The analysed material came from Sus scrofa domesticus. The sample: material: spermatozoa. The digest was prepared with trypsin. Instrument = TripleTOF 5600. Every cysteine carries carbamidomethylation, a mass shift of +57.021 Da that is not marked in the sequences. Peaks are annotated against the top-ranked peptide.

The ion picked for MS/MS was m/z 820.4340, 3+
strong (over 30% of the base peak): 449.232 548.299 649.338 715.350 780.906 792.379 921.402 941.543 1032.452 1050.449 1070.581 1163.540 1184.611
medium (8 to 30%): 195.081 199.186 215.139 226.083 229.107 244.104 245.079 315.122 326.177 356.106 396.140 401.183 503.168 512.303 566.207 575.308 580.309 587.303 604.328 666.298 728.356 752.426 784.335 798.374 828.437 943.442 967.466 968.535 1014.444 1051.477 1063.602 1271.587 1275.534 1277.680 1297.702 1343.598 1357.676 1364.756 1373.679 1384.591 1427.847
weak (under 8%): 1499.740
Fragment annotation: 449.232: y4 | 548.299: y5 +V | 587.303: b5 | 715.350: b6 +Q | 828.437: b7 +L | 941.543: b8 +I | 1070.581: b9 +E | 1184.611: b10 +N | 1297.702: b11 +L
Peptide: (+42.01)-STVKEQLIENLIEEDKVSQSK
Certainty: 90%
Molecular formula: C105H179N27O40; Error: -0.0 ppm; Explained intensity: 23%; Cleavages seen: 9 of 20; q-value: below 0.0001; Protein match: L-lactate dehydrogenase (LDHC, A0A4X1T9D9); Location: 2-22; Precursor neutral mass: 2458.280 Da